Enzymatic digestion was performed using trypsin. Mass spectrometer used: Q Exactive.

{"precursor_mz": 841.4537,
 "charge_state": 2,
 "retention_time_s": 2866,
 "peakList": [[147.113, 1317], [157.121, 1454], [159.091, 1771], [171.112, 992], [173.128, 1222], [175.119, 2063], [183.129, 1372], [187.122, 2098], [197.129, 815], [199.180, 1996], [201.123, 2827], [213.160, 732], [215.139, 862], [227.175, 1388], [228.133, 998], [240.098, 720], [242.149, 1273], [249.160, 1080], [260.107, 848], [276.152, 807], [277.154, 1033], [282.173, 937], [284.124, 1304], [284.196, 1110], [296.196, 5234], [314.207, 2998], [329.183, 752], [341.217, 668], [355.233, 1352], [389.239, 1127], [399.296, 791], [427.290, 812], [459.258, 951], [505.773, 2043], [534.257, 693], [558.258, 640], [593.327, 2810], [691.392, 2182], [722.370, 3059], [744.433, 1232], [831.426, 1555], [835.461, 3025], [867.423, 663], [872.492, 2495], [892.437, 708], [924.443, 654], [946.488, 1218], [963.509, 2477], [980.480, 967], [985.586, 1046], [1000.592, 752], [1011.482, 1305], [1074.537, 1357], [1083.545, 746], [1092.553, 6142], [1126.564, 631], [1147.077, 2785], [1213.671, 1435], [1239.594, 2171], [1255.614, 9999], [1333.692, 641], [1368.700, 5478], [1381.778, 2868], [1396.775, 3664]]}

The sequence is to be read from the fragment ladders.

The precursor at m/z 841.4537, charge 2+, has a neutral mass of 1680.893 Da.

Take water plus a proton (19.018) as the start and read the y series from the C-terminus:
y1 147.113: +128.095 = K
y2 276.152: +129.039 = E
y3 389.239: +113.087 = L/I
y5 593.327: +204.088 = perhaps F + G (order unknown)
y6 722.370: +129.043 = E
y7 835.461: +113.091 = L/I
y8 963.509: +128.048 = Q
y9 1092.553: +129.044 = E
y10 1255.614: +163.061 = Y
y11 1368.700: +113.086 = L/I
Delta (MH+ - last y): 313.20 = residues left unassigned

Starting from a proton (1.007), the b series reads from the N-terminus:
b2 201.123: +200.116 = perhaps L/I + S, or T + V (order unknown)
b3 314.207: +113.084 = L/I
b4 427.290: +113.083 = L/I

Together the steps give [200.116]LLYEQLE[204.088]LEK, with each open stretch written as its mass. Leu and Ile weigh the same, so both are written L.

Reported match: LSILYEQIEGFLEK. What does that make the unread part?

- LS: calculated 200.116, observed 200.116
- GF: calculated 204.090, observed 204.088
The whole peptide comes to 1680.897 Da, against 1680.893 measured.

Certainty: 0.99
Peak labels:
y_10 1255.614
y_9 1092.553
y_11 1368.700
b_3-H2O 296.196
y_6 722.370
y_7 835.461
b_3 314.207
b_2 201.123
y_5 593.327
y_8 963.509
int(IL-CO) 199.180
int(IL) 227.175
y_9-H2O 1074.537
y_1 147.113
int(QI) 242.149
a_2 173.128
y_8-NH3 946.488
y_3 389.239
int(LY-CO) 249.160
int(LY) 277.154
b_4 427.290
y_2 276.152
a_4 399.296
int(LYEQ) 534.257